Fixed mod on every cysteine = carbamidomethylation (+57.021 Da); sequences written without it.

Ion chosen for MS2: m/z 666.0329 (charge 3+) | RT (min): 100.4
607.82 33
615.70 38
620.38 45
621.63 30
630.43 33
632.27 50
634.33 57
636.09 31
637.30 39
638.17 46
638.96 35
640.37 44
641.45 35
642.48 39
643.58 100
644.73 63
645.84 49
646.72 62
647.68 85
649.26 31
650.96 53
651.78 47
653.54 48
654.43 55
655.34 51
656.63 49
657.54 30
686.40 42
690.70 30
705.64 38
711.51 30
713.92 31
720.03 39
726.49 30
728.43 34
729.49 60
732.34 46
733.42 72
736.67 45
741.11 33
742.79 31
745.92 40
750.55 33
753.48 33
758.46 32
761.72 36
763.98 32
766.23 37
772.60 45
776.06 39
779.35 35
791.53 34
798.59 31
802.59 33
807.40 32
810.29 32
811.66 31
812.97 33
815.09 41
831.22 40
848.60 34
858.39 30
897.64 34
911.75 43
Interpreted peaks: 729.49 -> y8, 897.64 -> y19 2+, 741.11 -> b16 2+, 711.51 -> y8-H2O
Peptide matches:
- TTKEQPQAAVAAAAAAAAVQK [probable]
Molecular formula: C85H146N26O29 | Error: +1.0 ppm | Share of listed intensity explained: 6% | Backbone bonds with an ion: 3 of 20 | Taxon: Mus musculus

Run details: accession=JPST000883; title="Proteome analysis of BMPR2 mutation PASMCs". The sample analysed here came from Mus musculus. Sample details: material: pulmonary artery smooth muscle cells; treatment: hypoxia. Proteins were subjected to digestion with trypsin. The data come from Orbitrap Fusion ETD. Fragments were measured at unit resolution, so match them within 0.5 m/z.